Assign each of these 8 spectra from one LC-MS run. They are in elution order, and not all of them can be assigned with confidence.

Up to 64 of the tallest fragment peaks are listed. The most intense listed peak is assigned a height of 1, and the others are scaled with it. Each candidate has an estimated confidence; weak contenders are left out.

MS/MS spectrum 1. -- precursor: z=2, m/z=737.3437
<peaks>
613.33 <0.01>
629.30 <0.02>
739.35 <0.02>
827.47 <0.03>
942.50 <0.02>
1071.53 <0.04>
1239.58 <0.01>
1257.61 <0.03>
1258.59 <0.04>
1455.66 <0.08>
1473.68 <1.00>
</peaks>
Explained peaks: 613.33 y5; 827.47 y7 +TL; 942.50 y8 +D; 1071.53 y9 +E; 1257.61 y11 +GE; 629.30 y11²⁺; 1239.58 y11-H2O; 1473.68 prec
Best candidate: SQ[Deamidated]GEEDTLEHLSK
Probability: 50%
Also possible: SQGEEDTLEHLSK picked at isotope +1 35%

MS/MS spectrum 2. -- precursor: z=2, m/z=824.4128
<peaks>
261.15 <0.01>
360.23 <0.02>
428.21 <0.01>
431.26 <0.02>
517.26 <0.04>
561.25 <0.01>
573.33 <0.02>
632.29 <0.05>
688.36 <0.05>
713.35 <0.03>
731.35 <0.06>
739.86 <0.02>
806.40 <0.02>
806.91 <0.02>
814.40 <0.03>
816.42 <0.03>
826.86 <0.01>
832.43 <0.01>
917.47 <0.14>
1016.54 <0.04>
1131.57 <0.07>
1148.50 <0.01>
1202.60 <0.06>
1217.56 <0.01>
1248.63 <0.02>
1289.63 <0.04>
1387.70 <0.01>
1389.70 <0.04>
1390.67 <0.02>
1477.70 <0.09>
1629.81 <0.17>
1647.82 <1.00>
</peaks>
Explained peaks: 261.15 y2 +NK; 360.23 y3 +V; 431.26 y4 +A; 573.33 y6 +AA; 688.36 y7 +D; 816.42 y8 +Q; 917.47 y9 +T; 1016.54 y10 +V; 1131.57 y11 +D; 1202.60 y12 +A; 1289.63 y13 +S; 1390.67 y14 +T; 1477.70 y15 +S; 517.26 b6; 632.29 b7 +D; 731.35 b8 +V; 1217.56 b13; 428.21 b5-H2O; 713.35 b8-H2O; 814.40 b9-H2O; 1647.82 prec
Best candidate: VASTSADVTQDAAAVNK
Probability: 99%

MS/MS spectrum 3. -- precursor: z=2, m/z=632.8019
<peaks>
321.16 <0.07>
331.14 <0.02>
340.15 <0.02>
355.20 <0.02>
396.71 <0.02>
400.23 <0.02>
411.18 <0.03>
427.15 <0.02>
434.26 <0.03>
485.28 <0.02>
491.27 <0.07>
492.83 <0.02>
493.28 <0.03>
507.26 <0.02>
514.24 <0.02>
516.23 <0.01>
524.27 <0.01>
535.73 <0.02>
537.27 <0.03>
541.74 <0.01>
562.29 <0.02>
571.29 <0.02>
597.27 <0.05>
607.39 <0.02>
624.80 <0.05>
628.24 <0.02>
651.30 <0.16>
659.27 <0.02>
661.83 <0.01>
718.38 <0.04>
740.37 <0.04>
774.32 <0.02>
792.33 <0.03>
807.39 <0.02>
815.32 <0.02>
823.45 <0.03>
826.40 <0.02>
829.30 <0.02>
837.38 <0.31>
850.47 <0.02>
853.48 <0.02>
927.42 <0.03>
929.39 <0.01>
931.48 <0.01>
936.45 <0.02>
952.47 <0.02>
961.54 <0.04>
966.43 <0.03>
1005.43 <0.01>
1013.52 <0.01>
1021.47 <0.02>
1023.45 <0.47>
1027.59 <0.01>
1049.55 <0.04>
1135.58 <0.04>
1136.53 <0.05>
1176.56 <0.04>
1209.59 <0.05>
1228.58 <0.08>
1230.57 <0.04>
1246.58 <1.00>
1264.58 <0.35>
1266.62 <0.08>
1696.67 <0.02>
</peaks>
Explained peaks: 321.16 y2 +C[Propionamide]K; 491.27 y4 +GL; 651.30 y5 +C[Carbamidomethyl]; 837.38 y6 +W; 966.43 y7 +E; 1023.45 y8 +G; 1136.53 y9 +L; 774.32 b6; 1005.43 y8-H2O; 597.27 b5-NH3; 1264.58 prec; 331.14 internal-C[Carbamidomethyl]GL
Best candidate: QLGEWC[Carbamidomethyl]GLC[Propionamide]K
Probability: 75%

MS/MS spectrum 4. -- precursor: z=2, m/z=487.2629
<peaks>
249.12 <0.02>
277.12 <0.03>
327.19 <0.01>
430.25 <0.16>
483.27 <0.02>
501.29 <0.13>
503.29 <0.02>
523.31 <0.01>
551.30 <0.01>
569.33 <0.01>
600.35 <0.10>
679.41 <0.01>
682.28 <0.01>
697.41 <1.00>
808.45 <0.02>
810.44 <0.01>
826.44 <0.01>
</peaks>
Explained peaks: 430.25 y3 +PWK; 501.29 y4 +A; 600.35 y5 +V; 697.41 y6 +P; 826.44 y7 +E; 277.12 b2 +FE; 808.45 y7-H2O; 249.12 a2
Best candidate: FEPVAPWK
Probability: 99%

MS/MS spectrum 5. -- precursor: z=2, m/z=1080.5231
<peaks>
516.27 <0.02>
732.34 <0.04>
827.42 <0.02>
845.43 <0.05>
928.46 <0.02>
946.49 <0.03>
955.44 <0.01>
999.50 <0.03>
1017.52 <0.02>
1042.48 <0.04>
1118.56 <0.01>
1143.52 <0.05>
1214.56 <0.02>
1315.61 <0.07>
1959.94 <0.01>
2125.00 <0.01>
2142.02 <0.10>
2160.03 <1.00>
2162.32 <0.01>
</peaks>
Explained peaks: 955.44 y8; 1042.48 y9 +S; 1143.52 y10 +T; 1214.56 y11 +A; 1315.61 y12 +T; 1959.94 y18; 516.27 b5; 732.34 b7 +SE; 845.43 b8 +I; 946.49 b9 +T; 1017.52 b10 +A; 1118.56 b11 +T; 827.42 b8-H2O; 928.46 b9-H2O; 999.50 b10-H2O; 2160.03 prec
Best candidate: LSTDVSEITATSDTFETNTK
Probability: 90%

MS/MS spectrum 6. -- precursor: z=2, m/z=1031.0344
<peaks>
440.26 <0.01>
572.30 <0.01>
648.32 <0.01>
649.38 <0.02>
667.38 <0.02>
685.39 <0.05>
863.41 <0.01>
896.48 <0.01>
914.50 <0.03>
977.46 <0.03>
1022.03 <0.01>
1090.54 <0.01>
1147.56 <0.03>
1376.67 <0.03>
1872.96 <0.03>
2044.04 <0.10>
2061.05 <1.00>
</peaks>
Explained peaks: 648.32 y6; 863.41 y8 +TN; 977.46 y9 +N; 1090.54 y10 +L; 1147.56 y11 +G; 1376.67 y13 +TQ; 1872.96 y18; 572.30 b6; 685.39 b7 +I; 914.50 b9 +TQ; 440.26 b5-H2O; 667.38 b7-H2O; 896.48 b9-H2O; 1022.03 prec-H2O²⁺; 2061.05 prec
Best candidate: TSLGVNITQGLNTNDSADLK
Probability: 90%

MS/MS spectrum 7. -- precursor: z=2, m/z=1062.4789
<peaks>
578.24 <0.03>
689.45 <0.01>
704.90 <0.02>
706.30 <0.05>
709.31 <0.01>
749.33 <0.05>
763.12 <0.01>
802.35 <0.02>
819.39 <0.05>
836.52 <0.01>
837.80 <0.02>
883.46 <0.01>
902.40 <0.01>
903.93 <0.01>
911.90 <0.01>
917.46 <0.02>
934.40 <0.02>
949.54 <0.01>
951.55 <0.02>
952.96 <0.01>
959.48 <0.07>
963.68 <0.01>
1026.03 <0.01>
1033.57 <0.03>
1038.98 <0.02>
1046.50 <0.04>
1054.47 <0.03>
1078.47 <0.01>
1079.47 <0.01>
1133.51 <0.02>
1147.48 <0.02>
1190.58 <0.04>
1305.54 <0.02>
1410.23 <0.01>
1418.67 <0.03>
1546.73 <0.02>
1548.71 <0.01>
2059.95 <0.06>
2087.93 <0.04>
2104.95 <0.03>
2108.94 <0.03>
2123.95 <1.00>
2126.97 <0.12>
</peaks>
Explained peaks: 749.33 y6; 959.48 y8 +PI; 1046.50 y9 +S; 1418.67 y13; 1546.73 y14 +Q; 903.93 y16²⁺ +LM[Oxidation]; 578.24 b5; 706.30 b6 +Q; 819.39 b7 +L; 934.40 b8 +D; 1078.47 b10 +GS; 802.35 b7-NH3; 1147.48 b11-H2O; 2123.95 prec; 1079.47 b10+i
Best candidate: AN[Deamidated]MLM[Oxidation]QLDGSSPIC[Carbamidomethyl]EDIGR
Probability: 90%
Also possible: AN[Deamidated]M[Oxidation]LMQLDGSSPIC[Carbamidomethyl]EDIGR 5%

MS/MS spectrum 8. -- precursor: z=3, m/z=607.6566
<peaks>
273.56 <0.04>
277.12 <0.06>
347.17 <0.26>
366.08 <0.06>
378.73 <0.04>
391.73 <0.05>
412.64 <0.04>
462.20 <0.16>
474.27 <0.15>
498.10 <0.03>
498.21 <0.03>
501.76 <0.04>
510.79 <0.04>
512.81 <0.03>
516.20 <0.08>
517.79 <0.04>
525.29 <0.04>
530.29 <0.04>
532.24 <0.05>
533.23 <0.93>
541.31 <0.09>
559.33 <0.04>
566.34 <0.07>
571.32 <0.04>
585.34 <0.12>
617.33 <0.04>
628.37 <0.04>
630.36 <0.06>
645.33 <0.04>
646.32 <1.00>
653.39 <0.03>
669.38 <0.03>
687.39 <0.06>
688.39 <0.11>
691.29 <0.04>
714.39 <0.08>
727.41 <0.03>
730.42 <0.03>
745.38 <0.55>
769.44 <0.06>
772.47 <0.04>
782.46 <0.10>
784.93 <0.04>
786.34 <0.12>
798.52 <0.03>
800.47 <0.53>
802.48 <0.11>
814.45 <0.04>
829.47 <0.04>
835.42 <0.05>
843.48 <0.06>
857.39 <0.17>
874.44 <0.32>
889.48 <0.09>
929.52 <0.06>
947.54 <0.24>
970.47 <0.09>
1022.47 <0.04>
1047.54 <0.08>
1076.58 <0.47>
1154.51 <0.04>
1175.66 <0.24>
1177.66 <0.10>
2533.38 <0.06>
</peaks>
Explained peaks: 347.17 y3 +N[Deamidated]GR; 462.20 y4 +D; 533.23 y5 +A; 646.32 y6 +L; 745.38 y7 +V; 874.44 y8 +E; 559.33 b5; 630.36 b6 +A; 687.39 b7 +G; 800.47 b8 +L; 947.54 b9 +F; 474.27 b9²⁺; 1076.58 b10 +E; 1175.66 b11 +V; 516.20 y5-NH3; 857.39 y8-NH3; 784.93 y15-H2O²⁺; 541.31 b5-H2O; 669.38 b7-H2O; 782.46 b8-H2O; 391.73 b8-H2O²⁺; 929.52 b9-H2O; 772.47 a8; 277.12 internal-FE; 585.34 internal-PVAGLF
Best candidate: FSKPVAGLFEVLADN[Deamidated]GR
Probability: 95%

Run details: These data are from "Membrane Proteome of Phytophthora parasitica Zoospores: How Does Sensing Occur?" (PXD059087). The sample comes from Phytophthora nicotianae. Experimental condition: material: zoospore flagella membrane fraction; time: zoospore stage; medium: V8 liquid medium, then 2% water agar for 7 days, zoospores released in water; extract: membrane-enriched (Mem-PER), SDS-PAGE gel band in-gel tryptic digest. Enzymatic digestion was performed using trypsin. What were the spectra measured on? timsTOF Pro.